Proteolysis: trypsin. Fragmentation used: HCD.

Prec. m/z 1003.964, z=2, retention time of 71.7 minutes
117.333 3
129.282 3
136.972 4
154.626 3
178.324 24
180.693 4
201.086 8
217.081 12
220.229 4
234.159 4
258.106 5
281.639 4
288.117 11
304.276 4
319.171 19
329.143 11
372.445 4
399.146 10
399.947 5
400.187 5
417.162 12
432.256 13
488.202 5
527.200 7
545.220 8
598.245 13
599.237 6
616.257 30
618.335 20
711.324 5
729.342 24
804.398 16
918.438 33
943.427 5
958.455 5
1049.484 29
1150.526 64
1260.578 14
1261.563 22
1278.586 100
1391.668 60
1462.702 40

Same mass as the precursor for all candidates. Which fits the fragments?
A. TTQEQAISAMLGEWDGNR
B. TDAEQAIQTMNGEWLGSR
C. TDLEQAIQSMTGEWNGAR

TDAEQAIQTMNGEWLGSR, candidate B.

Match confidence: very strong, 99%
Fragment assignments: 201.086 (internal-AE), 217.081 (b(2)), 258.106 (internal-EQ), 288.117 (b(3)), 319.171 (y(3)), 329.143 (internal-AEQ), 399.146 (b(4)-H2O), 417.162 (b(4)), 432.256 (y(4)), 527.200 (b(5)-H2O), 545.220 (b(5)), 598.245 (b(6)-H2O), 599.237 (b(6)-NH3), 616.257 (b(6)), 618.335 (y(5)), 711.324 (b(7)-H2O), 729.342 (b(7)), 804.398 (y(7)), 918.438 (y(8)), 958.455 (b(9)), 1049.484 (y(9)), 1150.526 (y(10)), 1261.563 (y(11)-NH3), 1278.586 (y(11)), 1391.668 (y(12)), 1462.702 (y(13))